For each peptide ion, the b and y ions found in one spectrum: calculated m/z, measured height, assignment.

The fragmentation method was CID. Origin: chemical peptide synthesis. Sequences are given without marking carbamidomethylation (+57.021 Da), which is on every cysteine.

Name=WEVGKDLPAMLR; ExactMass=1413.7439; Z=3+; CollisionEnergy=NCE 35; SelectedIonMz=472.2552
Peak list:
550.318 (100%) y10^2+
294.170 (79%) y5^2+
587.333 (64%) y5
614.840 (36%) y11^2+
490.281 (29%) y4
316.129 (27%) b2
419.243 (23%) y3
415.198 (21%) b3
463.243 (21%) b8^2+
500.784 (21%) y9^2+
828.425 (19%) b7
288.203 (10%) y2
498.761 (7%) b9^2+
700.417 (6%) y6
175.119 (5%) y1
350.712 (5%) y6^2+
564.281 (5%) b10^2+
715.341 (5%) b6
815.444 (5%) y7
358.174 (4%) b6^2+
408.226 (4%) y7^2+
600.314 (4%) b5
300.661 (3%) b5^2+
245.644 (2%) y4^2+
620.823 (2%) b11^2+

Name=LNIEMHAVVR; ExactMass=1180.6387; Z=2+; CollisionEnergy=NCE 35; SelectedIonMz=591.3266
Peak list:
477.763 (100%) y8^2+
581.352 (91%) y5
841.435 (81%) y7
712.392 (62%) y6
954.519 (34%) y8
228.134 (32%) b2
534.785 (32%) y9^2+
444.293 (30%) y4
738.360 (19%) b6
809.397 (18%) b7
373.256 (15%) y3
470.261 (14%) b4
1007.534 (14%) b9
908.466 (10%) b8
274.187 (9%) y2
341.218 (9%) b3
356.700 (8%) y6^2+
421.221 (6%) y7^2+
504.271 (5%) b9^2+
175.119 (4%) y1
601.301 (3%) b5
291.180 (2%) y5^2+
405.202 (2%) b7^2+
454.737 (2%) b8^2+
1068.562 (2%) y9
369.684 (1%) b6^2+

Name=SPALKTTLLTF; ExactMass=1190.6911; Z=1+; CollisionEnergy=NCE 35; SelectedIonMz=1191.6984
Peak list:
925.572 (100%) b9
1026.619 (55%) b10
812.488 (48%) b8
497.308 (13%) b5
598.356 (13%) b6
699.404 (10%) b7
823.492 (6%) y7
936.576 (6%) y8
369.213 (3%) b4
1007.614 (3%) y9

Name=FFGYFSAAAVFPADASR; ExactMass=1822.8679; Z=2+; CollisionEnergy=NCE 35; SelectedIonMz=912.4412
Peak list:
763.373 (100%) y7
616.305 (52%) y6
1061.509 (43%) b10
862.442 (38%) y8
933.479 (33%) y9
1004.516 (24%) y10
1208.578 (19%) b11
891.404 (14%) b8
962.441 (14%) b9
1075.553 (14%) y11
1162.585 (14%) y12
765.373 (10%) y15^2+
820.366 (10%) b7
1309.654 (10%) y13
515.229 (5%) b4
538.280 (5%) y11^2+
655.330 (5%) y13^2+
749.329 (5%) b6

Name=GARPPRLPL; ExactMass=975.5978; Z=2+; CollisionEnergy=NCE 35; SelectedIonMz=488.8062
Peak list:
692.445 (100%) y6
318.190 (55%) b6^2+
285.167 (33%) b3
229.155 (28%) y2
346.726 (19%) y6^2+
479.272 (17%) b5
374.732 (13%) b7^2+
423.259 (13%) b8^2+
595.393 (8%) y5
342.239 (5%) y3
460.295 (5%) y8^2+
424.777 (4%) y7^2+
498.340 (4%) y4
635.374 (4%) b6
240.140 (3%) b5^2+
845.510 (1%) b8

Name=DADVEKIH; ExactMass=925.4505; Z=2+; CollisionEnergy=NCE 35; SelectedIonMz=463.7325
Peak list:
370.701 (100%) y6^2+
526.298 (96%) y4
302.098 (72%) b3
406.219 (71%) y7^2+
625.367 (53%) y5
740.394 (49%) y6
187.071 (38%) b2
771.388 (38%) b7
156.077 (31%) y1
397.256 (31%) y3
401.167 (14%) b4
269.161 (11%) y2
313.187 (11%) y5^2+
530.209 (11%) b5
658.304 (6%) b6
386.198 (2%) b7^2+

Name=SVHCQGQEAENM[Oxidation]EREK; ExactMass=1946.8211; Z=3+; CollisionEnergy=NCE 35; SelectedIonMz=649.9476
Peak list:
812.838 (100%) y13^2+
881.368 (61%) y14^2+
306.632 (12%) b5^2+
324.167 (12%) b3
511.732 (12%) y8^2+
732.823 (12%) y12^2+
411.692 (9%) y6^2+
561.299 (9%) y4
620.754 (9%) b11^2+
668.794 (9%) y11^2+
669.277 (9%) b6
901.365 (9%) b15^2+
926.378 (9%) b8
432.257 (6%) y3
576.253 (6%) y9^2+
612.256 (6%) b5
822.377 (6%) y6
276.155 (3%) y2
484.197 (3%) b4
758.793 (3%) b13^2+
797.336 (3%) b7
951.420 (3%) y7
1126.458 (3%) b10

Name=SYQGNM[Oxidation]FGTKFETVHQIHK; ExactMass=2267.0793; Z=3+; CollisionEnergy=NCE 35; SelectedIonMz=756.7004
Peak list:
945.470 (100%) y16^2+
936.423 (34%) b16^2+
1009.499 (32%) y17^2+
1061.494 (30%) b18^2+
992.965 (19%) b17^2+
662.373 (17%) y5
712.886 (16%) y12^2+
786.420 (12%) y13^2+
872.393 (11%) b15^2+
859.938 (10%) y14^2+
633.851 (9%) y10^2+
862.489 (9%) y7
991.532 (9%) y8
916.959 (8%) y15^2+
569.804 (7%) y9^2+
550.226 (6%) b5
1002.399 (6%) b9
525.314 (5%) y4
251.103 (4%) b2
379.161 (4%) b3
684.375 (4%) y11^2+
703.806 (4%) b12^2+
844.329 (4%) b7
639.285 (3%) b11^2+
697.261 (3%) b6
901.351 (3%) b8
1138.600 (3%) y9
284.172 (2%) y2
397.256 (2%) y3
431.748 (2%) y7^2+
496.270 (2%) y8^2+
803.864 (2%) b14^2+
381.224 (1%) y6^2+
761.442 (1%) y6

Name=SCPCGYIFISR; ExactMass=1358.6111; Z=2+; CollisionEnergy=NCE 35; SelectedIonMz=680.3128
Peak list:
556.781 (100%) y9^2+
1112.556 (48%) y9
248.070 (9%) b2
522.303 (5%) y4
635.388 (3%) y5
838.322 (3%) b7
855.472 (3%) y7
262.151 (2%) y2
375.235 (2%) y3
636.797 (2%) y10^2+
725.238 (2%) b6
1015.503 (2%) y8
1098.475 (2%) b9
505.153 (1%) b4
798.451 (1%) y6
985.391 (1%) b8

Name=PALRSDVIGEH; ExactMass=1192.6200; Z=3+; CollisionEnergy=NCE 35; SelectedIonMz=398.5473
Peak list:
548.791 (100%) y10^2+
513.272 (84%) y9^2+
320.674 (77%) b6^2+
156.077 (31%) y1
455.225 (29%) y4
342.141 (25%) y3
739.410 (21%) b7
370.208 (20%) b7^2+
554.293 (17%) y5
169.097 (10%) b2
456.730 (10%) y8^2+
519.783 (9%) b10^2+
426.751 (8%) b8^2+
909.515 (6%) b9
228.116 (5%) y4^2+
640.341 (5%) b6
852.494 (4%) b8
756.352 (3%) y7
219.645 (2%) b4^2+
285.119 (2%) y2
378.680 (2%) y7^2+
438.282 (2%) b4
525.314 (2%) b5
282.181 (1%) b3

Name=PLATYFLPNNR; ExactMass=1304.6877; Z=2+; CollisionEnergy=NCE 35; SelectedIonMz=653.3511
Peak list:
500.258 (100%) y4
760.410 (69%) y6
613.342 (47%) y5
806.445 (36%) b7
923.473 (32%) y7
1095.558 (25%) y9
546.292 (23%) b5
1024.521 (20%) y8
693.361 (17%) b6
383.229 (15%) b4
282.181 (13%) b3
604.825 (11%) y10^2+
211.144 (9%) b2
548.283 (8%) y9^2+
403.205 (5%) y3
462.240 (3%) y7^2+
903.497 (3%) b8
1208.642 (3%) y10
1017.540 (1%) b9
1131.583 (1%) b10

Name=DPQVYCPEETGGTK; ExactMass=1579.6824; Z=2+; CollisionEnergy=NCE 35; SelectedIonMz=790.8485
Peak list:
1141.483 (100%) y10
978.420 (53%) y9
818.389 (43%) y8
440.214 (28%) b4
603.277 (25%) b5
763.308 (23%) b6
1240.551 (16%) y11
733.335 (13%) y13^2+
341.146 (11%) b3
684.809 (9%) y12^2+
463.251 (4%) y5
592.294 (3%) y6
1118.446 (3%) b9
362.203 (2%) y4
489.713 (2%) y9^2+
571.245 (2%) y10^2+
620.779 (2%) y11^2+
1219.494 (2%) b10
1368.610 (2%) y12
721.336 (1%) y7
989.403 (1%) b8